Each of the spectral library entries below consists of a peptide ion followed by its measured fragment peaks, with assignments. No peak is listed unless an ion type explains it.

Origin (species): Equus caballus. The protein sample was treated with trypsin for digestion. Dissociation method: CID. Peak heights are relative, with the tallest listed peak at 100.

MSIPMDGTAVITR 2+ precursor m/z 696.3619
70.06 15 = imm(P)
86.10 100 = imm(L/I)
104.05 15 = imm(M)
201.11 3 = internal PM-CO
201.12 13 = internal SI
219.08 10 = b2
229.10 6 = internal PM
314.16 29 = b3-H2O
332.16 4 = b3
488.32 3 = y4
521.77 5 = y10-H2O²⁺
530.78 57 = y10²⁺
587.32 11 = y11²⁺
717.42 3 = y7
832.45 12 = y8
963.50 4 = y9
1060.55 19 = y10
Match probability: 0.90

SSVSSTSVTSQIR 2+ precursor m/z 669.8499
72.08 100 = imm(V)
147.08 26 = a2
175.07 40 = b2
256.13 75 = b3-H2O
274.14 38 = b3
288.20 8 = y2
333.17 26 = a4
343.16 9 = b4-H2O
361.17 42 = b4
416.26 10 = y3
503.29 14 = y4
531.24 26 = b6-H2O
604.34 64 = y5
703.41 52 = y6
818.39 30 = b9-H2O
891.49 32 = y8
892.49 34 = y8+i
978.52 34 = y9
1065.56 47 = y10
Match probability: 0.99

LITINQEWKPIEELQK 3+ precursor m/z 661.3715
70.06 3 = imm(P)
86.10 91 = imm(L/I)
101.07 2 = imm(Q)
129.10 15 = y1-H2O
147.11 8 = y1
183.15 8 = internal PI-CO
187.15 9 = internal IT-CO
199.18 100 = a2
211.15 32 = internal PI
215.14 5 = internal IT
227.18 42 = b2
243.11 5 = internal NQ
275.17 8 = y2
310.21 3 = b3-H2O
315.18 2 = internal WK
328.22 5 = b3
329.18 4 = internal TIN
388.26 5 = y3
655.37 14 = p-H2O³⁺
714.38 4 = y11²⁺
771.40 9 = y12²⁺
771.90 10 = y12²⁺+i
819.44 3 = y13-NH3²⁺
827.94 10 = y13²⁺
856.48 9 = y7
935.01 4 = y15²⁺
935.51 6 = y15²⁺+i
Match probability: 0.99